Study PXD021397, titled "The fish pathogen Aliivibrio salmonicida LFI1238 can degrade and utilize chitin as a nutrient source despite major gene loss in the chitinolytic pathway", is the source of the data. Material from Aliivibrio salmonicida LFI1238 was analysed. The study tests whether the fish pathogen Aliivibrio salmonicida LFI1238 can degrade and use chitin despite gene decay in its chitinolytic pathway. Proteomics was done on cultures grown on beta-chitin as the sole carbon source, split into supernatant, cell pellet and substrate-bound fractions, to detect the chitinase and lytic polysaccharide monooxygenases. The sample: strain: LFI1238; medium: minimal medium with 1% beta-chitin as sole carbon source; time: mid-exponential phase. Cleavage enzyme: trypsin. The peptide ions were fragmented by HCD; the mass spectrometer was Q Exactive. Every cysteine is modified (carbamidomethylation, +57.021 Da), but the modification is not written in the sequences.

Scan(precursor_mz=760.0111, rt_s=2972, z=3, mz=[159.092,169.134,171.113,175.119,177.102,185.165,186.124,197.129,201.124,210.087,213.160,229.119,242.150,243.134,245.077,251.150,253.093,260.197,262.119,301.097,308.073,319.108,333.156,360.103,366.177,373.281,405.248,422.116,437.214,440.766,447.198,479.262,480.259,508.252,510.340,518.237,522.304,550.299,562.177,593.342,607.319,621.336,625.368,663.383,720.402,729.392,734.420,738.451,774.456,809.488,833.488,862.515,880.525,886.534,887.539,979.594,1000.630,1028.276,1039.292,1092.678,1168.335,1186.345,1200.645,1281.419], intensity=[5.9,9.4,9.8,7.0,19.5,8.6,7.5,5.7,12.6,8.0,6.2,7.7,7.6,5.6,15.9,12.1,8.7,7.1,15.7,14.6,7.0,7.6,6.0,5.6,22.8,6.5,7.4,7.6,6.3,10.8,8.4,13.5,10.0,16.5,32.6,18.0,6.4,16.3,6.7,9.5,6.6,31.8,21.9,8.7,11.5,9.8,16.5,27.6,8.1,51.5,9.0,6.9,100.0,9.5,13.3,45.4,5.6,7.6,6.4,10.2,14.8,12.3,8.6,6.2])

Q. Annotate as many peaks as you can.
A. 260.197: y2, 373.281: y3, 510.340: y4, 625.368: y5, 738.451: y6, 809.488: y7, 405.248: y7++, 880.525: y8, 440.766: y8++, 979.594: y9, 1092.678: y10, 319.108: b3, 1186.345: b10, 862.515: y8-H2O, 301.097: b3-H2O, 562.177: b5-H2O, 1039.292: b9-H2O, 1168.335: b10-H2O, 1281.419: b11-H2O, 171.113: internal VA, 185.165: internal LV-CO, 201.124: internal ID-CO, 213.160: internal LV, 229.119: internal ID, 242.150: internal VAA, 243.134: internal EL, 245.077: internal DE, 251.150: internal HL, 253.093: internal DH, 308.073: internal CM[Oxidation], 360.103: internal DDE, 366.177: internal IDH, 422.116: internal CM[Oxidation]N, 437.214: internal AIDH, 479.262: internal IDHL

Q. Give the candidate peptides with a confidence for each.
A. GTCM[Oxidation]NCSDDELVAAIDHLIK [confident]

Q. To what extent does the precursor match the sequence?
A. The theoretical value, m/z 760.0098, yields a relative error of +1.7 ppm.

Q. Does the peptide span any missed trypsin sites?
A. Missed cleavages: none.

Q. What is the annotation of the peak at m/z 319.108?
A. Peak m/z 319.108 -> b3: the first 3 residues (GTC), charge 1+.

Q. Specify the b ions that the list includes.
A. b3 and b10.